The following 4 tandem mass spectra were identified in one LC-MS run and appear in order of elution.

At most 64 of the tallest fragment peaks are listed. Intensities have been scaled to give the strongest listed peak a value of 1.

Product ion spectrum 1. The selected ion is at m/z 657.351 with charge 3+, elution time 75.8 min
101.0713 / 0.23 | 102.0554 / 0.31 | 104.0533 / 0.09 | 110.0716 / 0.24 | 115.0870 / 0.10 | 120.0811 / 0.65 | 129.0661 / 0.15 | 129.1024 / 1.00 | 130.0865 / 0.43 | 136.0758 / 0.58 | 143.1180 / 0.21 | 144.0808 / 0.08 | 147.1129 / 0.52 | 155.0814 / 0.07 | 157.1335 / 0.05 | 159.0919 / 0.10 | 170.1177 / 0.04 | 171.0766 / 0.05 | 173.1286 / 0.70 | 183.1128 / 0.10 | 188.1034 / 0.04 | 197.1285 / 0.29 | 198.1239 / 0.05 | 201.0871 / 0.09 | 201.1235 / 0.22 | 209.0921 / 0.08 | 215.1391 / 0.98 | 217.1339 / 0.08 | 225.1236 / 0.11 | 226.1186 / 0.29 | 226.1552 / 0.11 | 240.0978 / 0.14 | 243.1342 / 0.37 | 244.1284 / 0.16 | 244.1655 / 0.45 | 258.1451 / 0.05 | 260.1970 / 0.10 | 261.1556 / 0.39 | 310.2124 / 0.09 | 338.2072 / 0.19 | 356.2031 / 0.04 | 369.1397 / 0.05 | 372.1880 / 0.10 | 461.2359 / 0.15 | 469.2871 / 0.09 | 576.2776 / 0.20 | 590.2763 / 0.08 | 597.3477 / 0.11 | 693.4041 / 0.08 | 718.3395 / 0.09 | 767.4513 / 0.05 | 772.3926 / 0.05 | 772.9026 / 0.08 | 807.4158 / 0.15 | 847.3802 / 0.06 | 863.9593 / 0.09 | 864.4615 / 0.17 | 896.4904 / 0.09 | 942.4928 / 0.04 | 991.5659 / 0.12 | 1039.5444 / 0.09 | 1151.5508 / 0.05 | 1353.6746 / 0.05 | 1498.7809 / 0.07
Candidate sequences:
1) ELLAQRLQGLEQEAENK picked at isotope +1 (99%)
Mods: none; Monoisotopic mass: 1968.0276 Da; Observed mass: 1969.031 Da (M+1 peak)
Ions assigned:
101.0713 / 0.23 "Imm-Q" | 102.0554 / 0.31 "a1" | 104.0533 / 0.09 "n/a" | 110.0716 / 0.24 "n/a" | 115.0870 / 0.10 "n/a" | 120.0811 / 0.65 "n/a" | 129.0661 / 0.15 "n/a" | 129.1024 / 1.00 "y1-H2O" | 130.0865 / 0.43 "y1-NH3" | 136.0758 / 0.58 "n/a" | 143.1180 / 0.21 "n/a" | 144.0808 / 0.08 "n/a" | 147.1129 / 0.52 "y1" | 155.0814 / 0.07 "n/a" | 157.1335 / 0.05 "n/a" | 159.0919 / 0.10 "n/a" | 170.1177 / 0.04 "n/a" | 171.0766 / 0.05 "n/a" | 173.1286 / 0.70 "n/a" | 183.1128 / 0.10 "n/a" | 188.1034 / 0.04 "n/a" | 197.1285 / 0.29 "n/a" | 198.1239 / 0.05 "n/a" | 201.0871 / 0.09 "n/a" | 201.1235 / 0.22 "n/a" | 209.0921 / 0.08 "n/a" | 215.1391 / 0.98 "a2" | 217.1339 / 0.08 "n/a" | 225.1236 / 0.11 "b2-H2O" | 226.1186 / 0.29 "n/a" | 226.1552 / 0.11 "n/a" | 240.0978 / 0.14 "n/a" | 243.1342 / 0.37 "b2" | 244.1284 / 0.16 "y2-NH3" | 244.1655 / 0.45 "n/a" | 258.1451 / 0.05 "n/a" | 260.1970 / 0.10 "n/a" | 261.1556 / 0.39 "y2" | 310.2124 / 0.09 "n/a" | 338.2072 / 0.19 "b3-H2O" | 356.2031 / 0.04 "int AQR" | 369.1397 / 0.05 "n/a" | 372.1880 / 0.10 "y3-H2O" | 461.2359 / 0.15 "y4" | 469.2871 / 0.09 "int LAQR" | 576.2776 / 0.20 "n/a" | 590.2763 / 0.08 "y5" | 597.3477 / 0.11 "n/a" | 693.4041 / 0.08 "b6-H2O" | 718.3395 / 0.09 "y6" | 767.4513 / 0.05 "n/a" | 772.3926 / 0.05 "n/a" | 772.9026 / 0.08 "n/a" | 807.4158 / 0.15 "y14^2" | 847.3802 / 0.06 "y7" | 863.9593 / 0.09 "y15^2" | 864.4615 / 0.17 "y15^2+i" | 896.4904 / 0.09 "n/a" | 942.4928 / 0.04 "n/a" | 991.5659 / 0.12 "b9-H2O" | 1039.5444 / 0.09 "n/a" | 1151.5508 / 0.05 "n/a" | 1353.6746 / 0.05 "n/a" | 1498.7809 / 0.07 "n/a"

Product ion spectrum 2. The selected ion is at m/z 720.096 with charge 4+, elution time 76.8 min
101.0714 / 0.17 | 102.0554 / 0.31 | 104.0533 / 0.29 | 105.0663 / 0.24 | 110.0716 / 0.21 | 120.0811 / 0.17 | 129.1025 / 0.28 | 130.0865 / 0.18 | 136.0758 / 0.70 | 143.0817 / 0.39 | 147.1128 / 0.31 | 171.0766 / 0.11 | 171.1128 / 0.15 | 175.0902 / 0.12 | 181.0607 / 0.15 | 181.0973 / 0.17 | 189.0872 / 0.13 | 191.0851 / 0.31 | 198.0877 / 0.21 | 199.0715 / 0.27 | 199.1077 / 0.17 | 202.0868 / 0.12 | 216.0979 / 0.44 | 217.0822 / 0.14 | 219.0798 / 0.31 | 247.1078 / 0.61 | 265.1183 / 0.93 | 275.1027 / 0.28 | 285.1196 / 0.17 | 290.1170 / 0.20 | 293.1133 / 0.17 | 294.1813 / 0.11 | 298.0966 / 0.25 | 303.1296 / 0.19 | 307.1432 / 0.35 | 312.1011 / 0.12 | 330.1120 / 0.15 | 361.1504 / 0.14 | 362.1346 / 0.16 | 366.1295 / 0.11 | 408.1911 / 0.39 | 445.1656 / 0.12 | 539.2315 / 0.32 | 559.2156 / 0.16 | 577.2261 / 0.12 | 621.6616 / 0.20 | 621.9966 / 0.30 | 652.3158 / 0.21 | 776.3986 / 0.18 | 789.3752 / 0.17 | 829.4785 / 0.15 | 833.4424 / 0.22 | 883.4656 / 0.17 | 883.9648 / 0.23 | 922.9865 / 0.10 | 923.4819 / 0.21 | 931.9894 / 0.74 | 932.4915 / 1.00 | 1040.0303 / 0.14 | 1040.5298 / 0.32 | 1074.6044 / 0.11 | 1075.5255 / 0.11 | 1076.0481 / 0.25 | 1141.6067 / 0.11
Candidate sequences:
1) EYSQSMASEPTLLQHRVEHLMTC(+57.02)K picked at isotope +2 (99%)
Mods: carbamidomethylation on C23; Monoisotopic mass: 2874.3463 Da; Observed mass: 2876.355 Da (M+2 peak)
Ions assigned:
101.0714 / 0.17 "Imm-Q" | 102.0554 / 0.31 "a1" | 104.0533 / 0.29 "Imm-M" | 105.0663 / 0.24 "n/a" | 110.0716 / 0.21 "Imm-H" | 120.0811 / 0.17 "n/a" | 129.1025 / 0.28 "y1-H2O" | 130.0865 / 0.18 "y1-NH3" | 136.0758 / 0.70 "Imm-Y" | 143.0817 / 0.39 "n/a" | 147.1128 / 0.31 "y1" | 171.0766 / 0.11 "n/a" | 171.1128 / 0.15 "int PT-CO" | 175.0902 / 0.12 "n/a" | 181.0607 / 0.15 "n/a" | 181.0973 / 0.17 "int PT-H2O" | 189.0872 / 0.13 "int SE-CO" | 191.0851 / 0.31 "int SM-CO" | 198.0877 / 0.21 "int SQ-H2O" | 199.0715 / 0.27 "int SE-H2O" | 199.1077 / 0.17 "int PT" | 202.0868 / 0.12 "n/a" | 216.0979 / 0.44 "int SQ" | 217.0822 / 0.14 "int SE" | 219.0798 / 0.31 "int SM" | 247.1078 / 0.61 "n/a" | 265.1183 / 0.93 "a2" | 275.1027 / 0.28 "b2-H2O" | 285.1196 / 0.17 "int SQS-H2O" | 290.1170 / 0.20 "y2-NH3" | 293.1133 / 0.17 "b2" | 294.1813 / 0.11 "n/a" | 298.0966 / 0.25 "n/a" | 303.1296 / 0.19 "int SQS" | 307.1432 / 0.35 "y2" | 312.1011 / 0.12 "n/a" | 330.1120 / 0.15 "n/a" | 361.1504 / 0.14 "n/a" | 362.1346 / 0.16 "b3-H2O" | 366.1295 / 0.11 "n/a" | 408.1911 / 0.39 "y3" | 445.1656 / 0.12 "n/a" | 539.2315 / 0.32 "y4" | 559.2156 / 0.16 "n/a" | 577.2261 / 0.12 "b5-H2O" | 621.6616 / 0.20 "y15^3" | 621.9966 / 0.30 "y15^3+i" | 652.3158 / 0.21 "y5" | 776.3986 / 0.18 "y12^2" | 789.3752 / 0.17 "y6" | 829.4785 / 0.15 "n/a" | 833.4424 / 0.22 "n/a" | 883.4656 / 0.17 "y14^2" | 883.9648 / 0.23 "y14^2+i" | 922.9865 / 0.10 "y15-H2O^2" | 923.4819 / 0.21 "y15-NH3^2" | 931.9894 / 0.74 "y15^2" | 932.4915 / 1.00 "y15^2+i" | 1040.0303 / 0.14 "y17^2" | 1040.5298 / 0.32 "y17^2+i" | 1074.6044 / 0.11 "n/a" | 1075.5255 / 0.11 "n/a" | 1076.0481 / 0.25 "n/a" | 1141.6067 / 0.11 "n/a"

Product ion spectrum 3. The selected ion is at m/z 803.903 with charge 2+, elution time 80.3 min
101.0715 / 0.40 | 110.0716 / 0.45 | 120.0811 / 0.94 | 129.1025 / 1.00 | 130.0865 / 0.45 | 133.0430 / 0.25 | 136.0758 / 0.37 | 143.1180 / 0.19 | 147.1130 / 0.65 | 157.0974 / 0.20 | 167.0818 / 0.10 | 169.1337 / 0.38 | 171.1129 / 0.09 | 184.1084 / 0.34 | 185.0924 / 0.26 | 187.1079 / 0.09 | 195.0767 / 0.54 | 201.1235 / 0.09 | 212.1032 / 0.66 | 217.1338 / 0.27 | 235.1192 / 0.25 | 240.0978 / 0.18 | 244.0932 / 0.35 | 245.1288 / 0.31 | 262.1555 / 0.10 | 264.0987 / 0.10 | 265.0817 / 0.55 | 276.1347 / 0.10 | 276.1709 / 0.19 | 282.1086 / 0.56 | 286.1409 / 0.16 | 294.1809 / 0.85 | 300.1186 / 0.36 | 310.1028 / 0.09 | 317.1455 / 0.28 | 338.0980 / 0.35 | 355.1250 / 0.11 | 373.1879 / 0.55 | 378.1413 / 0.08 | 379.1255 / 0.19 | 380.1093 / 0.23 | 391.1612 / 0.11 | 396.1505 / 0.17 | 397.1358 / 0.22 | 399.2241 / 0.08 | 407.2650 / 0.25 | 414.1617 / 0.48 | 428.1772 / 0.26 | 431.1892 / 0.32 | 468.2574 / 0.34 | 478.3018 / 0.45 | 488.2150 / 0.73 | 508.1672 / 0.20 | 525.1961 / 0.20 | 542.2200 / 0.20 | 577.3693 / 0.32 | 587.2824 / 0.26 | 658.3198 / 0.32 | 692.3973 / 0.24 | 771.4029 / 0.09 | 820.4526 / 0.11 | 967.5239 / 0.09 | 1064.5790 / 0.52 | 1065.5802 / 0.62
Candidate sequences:
1) NPSDQPFQDVALFK picked at isotope +1 (99%)
Mods: none; Monoisotopic mass: 1604.7835 Da; Observed mass: 1605.791 Da (M+1 peak)
Ions assigned:
101.0715 / 0.40 "Imm-Q" | 110.0716 / 0.45 "n/a" | 120.0811 / 0.94 "Imm-F" | 129.1025 / 1.00 "y1-H2O" | 130.0865 / 0.45 "y1-NH3" | 133.0430 / 0.25 "n/a" | 136.0758 / 0.37 "n/a" | 143.1180 / 0.19 "int VA-CO" | 147.1130 / 0.65 "y1" | 157.0974 / 0.20 "int PS-CO" | 167.0818 / 0.10 "int PS-H2O" | 169.1337 / 0.38 "n/a" | 171.1129 / 0.09 "int VA" | 184.1084 / 0.34 "a2" | 185.0924 / 0.26 "int PS" | 187.1079 / 0.09 "n/a" | 195.0767 / 0.54 "b2-NH3" | 201.1235 / 0.09 "n/a" | 212.1032 / 0.66 "b2" | 217.1338 / 0.27 "int PF-CO" | 235.1192 / 0.25 "n/a" | 240.0978 / 0.18 "n/a" | 244.0932 / 0.35 "int DQ" | 245.1288 / 0.31 "int PF" | 262.1555 / 0.10 "n/a" | 264.0987 / 0.10 "n/a" | 265.0817 / 0.55 "n/a" | 276.1347 / 0.10 "int FQ" | 276.1709 / 0.19 "y2-H2O" | 282.1086 / 0.56 "b3-NH3" | 286.1409 / 0.16 "int DVA" | 294.1809 / 0.85 "y2" | 300.1186 / 0.36 "int PSD" | 310.1028 / 0.09 "n/a" | 317.1455 / 0.28 "n/a" | 338.0980 / 0.35 "n/a" | 355.1250 / 0.11 "n/a" | 373.1879 / 0.55 "int QPF" | 378.1413 / 0.08 "n/a" | 379.1255 / 0.19 "n/a" | 380.1093 / 0.23 "n/a" | 391.1612 / 0.11 "int FQD" | 396.1505 / 0.17 "b4-H2O" | 397.1358 / 0.22 "b4-NH3" | 399.2241 / 0.08 "int DVAL" | 407.2650 / 0.25 "y3" | 414.1617 / 0.48 "b4" | 428.1772 / 0.26 "int PSDQ" | 431.1892 / 0.32 "n/a" | 468.2574 / 0.34 "n/a" | 478.3018 / 0.45 "y4" | 488.2150 / 0.73 "int DQPF" | 508.1672 / 0.20 "n/a" | 525.1961 / 0.20 "b5-NH3" | 542.2200 / 0.20 "b5" | 577.3693 / 0.32 "y5" | 587.2824 / 0.26 "int PFQDV" | 658.3198 / 0.32 "int PFQDVA" | 692.3973 / 0.24 "y6" | 771.4029 / 0.09 "n/a" | 820.4526 / 0.11 "y7" | 967.5239 / 0.09 "y8" | 1064.5790 / 0.52 "y9" | 1065.5802 / 0.62 "y9+i"

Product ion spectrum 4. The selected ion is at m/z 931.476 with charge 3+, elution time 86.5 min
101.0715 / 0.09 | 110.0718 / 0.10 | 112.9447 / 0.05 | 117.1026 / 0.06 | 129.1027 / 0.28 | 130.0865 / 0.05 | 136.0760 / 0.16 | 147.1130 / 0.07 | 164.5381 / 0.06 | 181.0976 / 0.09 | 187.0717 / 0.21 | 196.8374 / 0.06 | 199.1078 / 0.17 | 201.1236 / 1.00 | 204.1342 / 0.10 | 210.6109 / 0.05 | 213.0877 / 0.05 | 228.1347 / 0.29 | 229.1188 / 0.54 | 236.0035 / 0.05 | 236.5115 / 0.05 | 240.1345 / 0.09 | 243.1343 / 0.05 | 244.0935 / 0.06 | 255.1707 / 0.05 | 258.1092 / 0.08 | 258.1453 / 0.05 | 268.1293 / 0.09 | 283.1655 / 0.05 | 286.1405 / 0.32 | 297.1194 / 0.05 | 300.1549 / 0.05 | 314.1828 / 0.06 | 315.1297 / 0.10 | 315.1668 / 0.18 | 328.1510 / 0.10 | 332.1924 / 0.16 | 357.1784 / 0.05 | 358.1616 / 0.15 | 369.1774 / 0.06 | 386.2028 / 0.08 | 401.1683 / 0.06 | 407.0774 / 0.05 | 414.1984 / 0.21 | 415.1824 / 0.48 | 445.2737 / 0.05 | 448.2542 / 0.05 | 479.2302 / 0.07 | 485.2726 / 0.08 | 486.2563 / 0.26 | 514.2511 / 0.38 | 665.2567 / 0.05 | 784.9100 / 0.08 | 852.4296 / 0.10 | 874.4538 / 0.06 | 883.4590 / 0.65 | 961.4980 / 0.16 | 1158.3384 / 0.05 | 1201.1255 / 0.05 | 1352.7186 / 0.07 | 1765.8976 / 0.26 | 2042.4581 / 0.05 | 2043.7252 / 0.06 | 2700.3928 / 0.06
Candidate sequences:
1) DIEGVVQEGVPTSQSYSEARTLIQGK picked at isotope +1 (90%)
Mods: none; Monoisotopic mass: 2790.4036 Da; Observed mass: 2791.406 Da (M+1 peak)
Ions assigned:
101.0715 / 0.09 "Imm-Q" | 110.0718 / 0.10 "n/a" | 112.9447 / 0.05 "n/a" | 117.1026 / 0.06 "n/a" | 129.1027 / 0.28 "y1-H2O" | 130.0865 / 0.05 "y1-NH3" | 136.0760 / 0.16 "Imm-Y" | 147.1130 / 0.07 "y1" | 164.5381 / 0.06 "n/a" | 181.0976 / 0.09 "int PT-H2O" | 187.0717 / 0.21 "int EG" | 196.8374 / 0.06 "n/a" | 199.1078 / 0.17 "int PT" | 201.1236 / 1.00 "a2" | 204.1342 / 0.10 "y2" | 210.6109 / 0.05 "n/a" | 213.0877 / 0.05 "n/a" | 228.1347 / 0.29 "int VQ" | 229.1188 / 0.54 "b2" | 236.0035 / 0.05 "n/a" | 236.5115 / 0.05 "n/a" | 240.1345 / 0.09 "n/a" | 243.1343 / 0.05 "int IE" | 244.0935 / 0.06 "n/a" | 255.1707 / 0.05 "n/a" | 258.1092 / 0.08 "int QE" | 258.1453 / 0.05 "n/a" | 268.1293 / 0.09 "int EGV-H2O" | 283.1655 / 0.05 "n/a" | 286.1405 / 0.32 "int EGV" | 297.1194 / 0.05 "int QEG-H2O" | 300.1549 / 0.05 "int IEG" | 314.1828 / 0.06 "y3-H2O" | 315.1297 / 0.10 "int QEG" | 315.1668 / 0.18 "y3-NH3" | 328.1510 / 0.10 "n/a" | 332.1924 / 0.16 "y3" | 357.1784 / 0.05 "int VQE" | 358.1616 / 0.15 "b3" | 369.1774 / 0.06 "n/a" | 386.2028 / 0.08 "n/a" | 401.1683 / 0.06 "n/a" | 407.0774 / 0.05 "n/a" | 414.1984 / 0.21 "int VQEG" | 415.1824 / 0.48 "b4" | 445.2737 / 0.05 "y4" | 448.2542 / 0.05 "n/a" | 479.2302 / 0.07 "n/a" | 485.2726 / 0.08 "n/a" | 486.2563 / 0.26 "a5" | 514.2511 / 0.38 "b5" | 665.2567 / 0.05 "n/a" | 784.9100 / 0.08 "n/a" | 852.4296 / 0.10 "n/a" | 874.4538 / 0.06 "y16-H2O^2" | 883.4590 / 0.65 "y16^2" | 961.4980 / 0.16 "y18^2" | 1158.3384 / 0.05 "n/a" | 1201.1255 / 0.05 "n/a" | 1352.7186 / 0.07 "y12" | 1765.8976 / 0.26 "y16" | 2042.4581 / 0.05 "n/a" | 2043.7252 / 0.06 "n/a" | 2700.3928 / 0.06 "n/a"

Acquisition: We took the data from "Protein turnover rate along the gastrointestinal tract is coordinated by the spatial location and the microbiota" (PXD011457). The specimen is from Mus musculus. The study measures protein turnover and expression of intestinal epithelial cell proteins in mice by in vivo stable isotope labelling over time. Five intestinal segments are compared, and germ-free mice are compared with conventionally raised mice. The proteins were cleaved with trypsin. The data were collected using HCD fragmentation.